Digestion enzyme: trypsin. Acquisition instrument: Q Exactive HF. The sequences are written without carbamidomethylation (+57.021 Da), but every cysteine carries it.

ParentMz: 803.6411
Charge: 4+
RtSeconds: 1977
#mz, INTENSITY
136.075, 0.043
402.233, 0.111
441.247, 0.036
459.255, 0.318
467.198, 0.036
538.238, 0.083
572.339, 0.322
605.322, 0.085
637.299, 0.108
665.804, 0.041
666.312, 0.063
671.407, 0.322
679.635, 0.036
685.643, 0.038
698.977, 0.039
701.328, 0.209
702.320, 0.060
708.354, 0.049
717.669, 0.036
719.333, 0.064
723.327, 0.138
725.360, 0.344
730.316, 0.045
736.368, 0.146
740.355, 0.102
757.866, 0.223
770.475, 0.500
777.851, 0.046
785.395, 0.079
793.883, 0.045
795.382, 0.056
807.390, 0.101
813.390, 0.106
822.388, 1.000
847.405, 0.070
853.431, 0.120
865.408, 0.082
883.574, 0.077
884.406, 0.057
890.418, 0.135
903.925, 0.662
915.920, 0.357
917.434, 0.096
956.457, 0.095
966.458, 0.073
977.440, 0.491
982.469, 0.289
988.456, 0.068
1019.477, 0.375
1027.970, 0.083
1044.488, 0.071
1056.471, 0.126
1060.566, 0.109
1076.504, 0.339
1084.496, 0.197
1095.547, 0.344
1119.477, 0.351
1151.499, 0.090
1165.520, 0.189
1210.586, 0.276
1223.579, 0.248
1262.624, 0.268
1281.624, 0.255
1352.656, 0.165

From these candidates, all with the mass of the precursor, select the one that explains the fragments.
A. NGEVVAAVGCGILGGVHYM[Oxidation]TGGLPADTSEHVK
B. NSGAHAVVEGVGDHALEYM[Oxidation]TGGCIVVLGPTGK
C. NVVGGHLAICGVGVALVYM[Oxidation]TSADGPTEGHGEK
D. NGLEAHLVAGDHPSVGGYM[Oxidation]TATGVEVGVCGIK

Selected: B, NSGAHAVVEGVGDHALEYM[Oxidation]TGGCIVVLGPTGK.

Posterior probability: 0.99
Fragment matches:
  402.233 y4
  459.255 y5
  572.339 y6
  671.407 y7
  770.475 y8
  467.198 b5
  538.238 b6
  637.299 b7
  736.368 b8
  865.408 b9
  665.804 b14++
  701.328 b15++
  757.866 b16++
  822.388 b17++
  903.925 b18++
  977.440 b19++
  1027.970 b20++
  685.643 b20+++
  1056.471 b21++
  441.247 y5-H2O
  719.333 b8-NH3
  847.405 b9-H2O
  813.390 b17-H2O++
  136.075 imm. Y